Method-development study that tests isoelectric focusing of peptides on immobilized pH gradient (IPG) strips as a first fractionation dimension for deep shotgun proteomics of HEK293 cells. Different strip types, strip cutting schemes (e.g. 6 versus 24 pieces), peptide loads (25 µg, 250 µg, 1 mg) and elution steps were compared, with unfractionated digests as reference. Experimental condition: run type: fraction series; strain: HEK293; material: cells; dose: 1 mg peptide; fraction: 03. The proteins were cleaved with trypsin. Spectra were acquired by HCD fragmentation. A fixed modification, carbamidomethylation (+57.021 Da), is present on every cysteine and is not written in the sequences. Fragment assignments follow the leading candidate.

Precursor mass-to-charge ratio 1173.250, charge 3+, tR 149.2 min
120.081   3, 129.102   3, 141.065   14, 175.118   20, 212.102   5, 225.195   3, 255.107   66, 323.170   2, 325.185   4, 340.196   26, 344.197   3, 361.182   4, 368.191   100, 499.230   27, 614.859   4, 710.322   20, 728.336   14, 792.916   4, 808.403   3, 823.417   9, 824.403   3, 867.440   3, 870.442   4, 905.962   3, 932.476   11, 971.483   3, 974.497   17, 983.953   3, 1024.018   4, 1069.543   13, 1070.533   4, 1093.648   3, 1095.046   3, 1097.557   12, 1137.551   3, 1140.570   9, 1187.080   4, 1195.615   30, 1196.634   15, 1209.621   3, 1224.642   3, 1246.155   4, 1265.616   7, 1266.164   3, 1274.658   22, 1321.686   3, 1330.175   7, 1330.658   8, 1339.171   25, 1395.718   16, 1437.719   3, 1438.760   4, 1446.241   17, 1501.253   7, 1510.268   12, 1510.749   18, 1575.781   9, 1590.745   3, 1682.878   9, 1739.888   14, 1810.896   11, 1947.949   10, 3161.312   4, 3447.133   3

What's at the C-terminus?
Arginine, symbol R.

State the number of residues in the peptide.
Length: 33 residues.

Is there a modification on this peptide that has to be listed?
Yes, it has carbamylation on the N-terminus.

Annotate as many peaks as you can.
y1 at 175.118 | y3 at 361.182 | y9 at 932.476 | y10 at 1069.543 | y11 at 1140.570 | y16 at 1682.878 | y17 at 1739.888 | y17²⁺ at 870.442 | y18 at 1810.896 | y18²⁺ at 905.962 | y19 at 1947.949 | y19²⁺ at 974.497 | y20²⁺ at 1024.018 | y21²⁺ at 1097.557 | y23²⁺ at 1195.615 | y24²⁺ at 1246.155 | y25²⁺ at 1274.658 | y26²⁺ at 1339.171 | y27²⁺ at 1395.718 | y28²⁺ at 1446.241 | y29²⁺ at 1510.268 | y30²⁺ at 1575.781 | b1 at 141.065 | b2 at 255.107 | b3 at 368.191 | b4 at 499.230 | b6 at 728.336 | y26-H2O²⁺ at 1330.175 | y26-NH3²⁺ at 1330.658 | y28-NH3²⁺ at 1437.719 | y29-H2O²⁺ at 1501.253 | b6-H2O at 710.322 | b7-H2O at 823.417 | b7-NH3 at 824.403 | a3 at 340.196 | PVF internal at 344.197 | F immonium at 120.081

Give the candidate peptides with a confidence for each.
{"[+43.0058]-PNLMQTLEGTPVFVHAGPFANIAHGNSSIIADR": 0.99}

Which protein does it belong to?
C-1-tetrahydrofolate synthase, cytoplasmic (MTHFD1, P11586), residues 621 to 653.

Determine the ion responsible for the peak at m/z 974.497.
Peak m/z 974.497 -> y19²⁺: the last 19 residues (HAGPFANIAHGNSSIIADR), charge 2+.

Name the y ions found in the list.
y1, y3, y9, y10, y11, y16, y17, y18, y19, y20, y21, y23, y24, y25, y26, y27, y28, y29 and y30.

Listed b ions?
b1, b2, b3, b4 and b6.